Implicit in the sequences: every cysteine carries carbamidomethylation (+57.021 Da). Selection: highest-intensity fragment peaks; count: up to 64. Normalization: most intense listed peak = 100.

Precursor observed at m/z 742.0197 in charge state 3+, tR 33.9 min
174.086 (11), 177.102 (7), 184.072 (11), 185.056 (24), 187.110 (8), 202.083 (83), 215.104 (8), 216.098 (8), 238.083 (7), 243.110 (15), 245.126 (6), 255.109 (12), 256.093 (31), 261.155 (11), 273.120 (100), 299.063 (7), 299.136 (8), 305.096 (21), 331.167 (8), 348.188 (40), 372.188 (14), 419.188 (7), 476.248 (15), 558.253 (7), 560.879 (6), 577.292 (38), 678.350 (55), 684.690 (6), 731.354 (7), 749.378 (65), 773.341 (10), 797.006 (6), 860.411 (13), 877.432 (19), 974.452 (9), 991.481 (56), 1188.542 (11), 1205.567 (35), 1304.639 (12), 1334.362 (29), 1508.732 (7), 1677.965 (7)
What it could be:
  NSAVADSAGFVDVNQATTQSNK, 0.99
Monoisotopic mass: 2223.0404 Da; Precursor error: -1.4 ppm; Share of listed intensity explained: 86%; Backbone bonds with an ion: 16 of 21; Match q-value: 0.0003; From protein: FAD/NAD(P)-binding domain-containing protein (SMACR_07747, A0A8S8ZJ76); Residues: 318-339; Species: Sordaria macrospora; Observed mass: 2223.037 Da; Stretches of unproven order: N1-S2, A5-D6, S7-A8, D12-V13, N21-K22
Annotation:
a2	174.086
b2-H2O	184.072
b2-NH3	185.056
internal VD-CO	187.110
b2	202.083
internal VD	215.104
internal QS	216.098
internal NQ	243.110
a3	245.126
b3-H2O	255.109
b3-NH3	256.093
y2	261.155
b3	273.120
y3-NH3	331.167
y3	348.188
b4	372.188
y4	476.248
b6	558.253
y5	577.292
y6	678.350
y7	749.378
b9	773.341
y8-NH3	860.411
y8	877.432
y9-NH3	974.452
y9	991.481
y11-NH3	1188.542
y11	1205.567
y12	1304.639
y14	1508.732

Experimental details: Derived from Sordaria macrospora. Experimental condition: genotype: wild type; medium: SWG medium. Peptides were produced with trypsin as the protease. Instrument: Q Exactive HF, HCD.